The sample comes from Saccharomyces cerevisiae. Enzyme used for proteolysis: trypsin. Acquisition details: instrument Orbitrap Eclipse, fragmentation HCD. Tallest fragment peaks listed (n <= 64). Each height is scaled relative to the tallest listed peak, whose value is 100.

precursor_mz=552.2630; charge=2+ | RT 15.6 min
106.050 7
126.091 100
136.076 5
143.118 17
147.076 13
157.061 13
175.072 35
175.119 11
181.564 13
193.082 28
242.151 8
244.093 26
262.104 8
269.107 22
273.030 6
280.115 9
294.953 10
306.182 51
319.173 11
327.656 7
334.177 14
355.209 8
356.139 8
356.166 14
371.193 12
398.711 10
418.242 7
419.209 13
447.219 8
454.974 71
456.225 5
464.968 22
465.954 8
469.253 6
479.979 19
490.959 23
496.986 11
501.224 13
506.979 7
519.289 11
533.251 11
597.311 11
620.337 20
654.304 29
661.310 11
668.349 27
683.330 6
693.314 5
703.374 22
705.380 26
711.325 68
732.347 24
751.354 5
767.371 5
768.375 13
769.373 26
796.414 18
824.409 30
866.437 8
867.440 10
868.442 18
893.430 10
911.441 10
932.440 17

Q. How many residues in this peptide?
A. Peptide length = 11 residues.

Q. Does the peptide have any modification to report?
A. Yes, acetylation on K6.

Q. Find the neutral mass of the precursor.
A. The calculation (m/z − 1.00728) × 2 returns 1102.511 Da.

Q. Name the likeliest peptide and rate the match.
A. MHSAGK[Acetyl]GISSS
P(correct): 99%
Could also be: none in contention

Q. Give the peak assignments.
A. 126.091 imm. K(ac)-NH3; 711.325 b7; 175.072 y2-H2O; 824.409 b8; 654.304 b6; 193.082 y2; 269.107 b2; 796.414 a8; 143.118 imm. K(ac); 356.166 b7++; 911.441 b9; 893.430 b9-H2O; 280.115 y3; 356.139 b3; 447.219 b9-H2O++; 262.104 y3-H2O; 327.656 b6++; 106.050 y1; 683.330 a7; 456.225 b9++; 693.314 b7-H2O

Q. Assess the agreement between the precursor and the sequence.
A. By calculation the m/z is 552.2611, which means an error of +3.4 ppm.

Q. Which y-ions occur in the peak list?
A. y1, y2 and y3.

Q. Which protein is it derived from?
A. Small ribosomal subunit protein uS15 (RPS13, P05756), residues 4 to 14.

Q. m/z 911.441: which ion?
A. m/z 911.441, ion b9, the first 9 residues (MHSAGKGIS), charge 1+.